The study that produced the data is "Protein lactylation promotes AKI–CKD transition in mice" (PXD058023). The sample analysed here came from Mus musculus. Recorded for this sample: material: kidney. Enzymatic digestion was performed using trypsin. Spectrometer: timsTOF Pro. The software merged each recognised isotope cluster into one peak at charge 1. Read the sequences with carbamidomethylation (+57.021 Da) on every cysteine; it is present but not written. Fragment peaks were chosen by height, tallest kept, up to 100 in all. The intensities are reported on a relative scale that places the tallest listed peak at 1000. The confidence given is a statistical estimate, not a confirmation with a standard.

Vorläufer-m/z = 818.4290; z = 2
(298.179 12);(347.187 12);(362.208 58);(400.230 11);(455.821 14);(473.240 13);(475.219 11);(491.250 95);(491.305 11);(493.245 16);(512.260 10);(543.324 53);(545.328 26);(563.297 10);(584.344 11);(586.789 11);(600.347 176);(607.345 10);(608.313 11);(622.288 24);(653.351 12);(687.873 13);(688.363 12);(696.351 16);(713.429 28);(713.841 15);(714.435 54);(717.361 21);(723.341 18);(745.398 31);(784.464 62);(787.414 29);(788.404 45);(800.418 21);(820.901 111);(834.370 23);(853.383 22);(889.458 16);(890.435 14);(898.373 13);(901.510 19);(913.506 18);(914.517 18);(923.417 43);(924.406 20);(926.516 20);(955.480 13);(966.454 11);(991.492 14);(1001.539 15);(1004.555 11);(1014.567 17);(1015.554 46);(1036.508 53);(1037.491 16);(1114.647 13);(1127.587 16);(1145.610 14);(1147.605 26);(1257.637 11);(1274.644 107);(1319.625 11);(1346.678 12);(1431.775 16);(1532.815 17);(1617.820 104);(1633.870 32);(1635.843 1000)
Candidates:
1. FK[hydroxyisobutyryl]EMTEALGPGTIR (good, 90%)
Chemical formula: C72H118N18O23S; Precursor error: +5.9 ppm; Explained intensity: 65%; Backbone bonds with an ion: 8 of 13; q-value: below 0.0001; From protein: Major vault protein (Mvp, Q9EQK5); Residues: 795-808; Organism: Mus musculus; Observed mass: 1634.843 Da; Residues the ladder does not order: F1-K2, P10-R14
Assignments: b2 362.208; b3-H2O 473.240; K[hydroxyisobutyryl]EM internal 475.219; b3 491.250; y5 543.324; b10-H2O(2+) 586.789; y6 600.347; b4 622.288; y7 713.429; b5 723.341; y8 784.464; b6-H2O 834.370; y9 913.506; y9 13C 914.517; b7 923.417; y10 1014.567; b8 1036.508; y11-H2O 1127.587; y11 1145.610; y12-NH3 1257.637; y12 1274.644; precursor 1635.843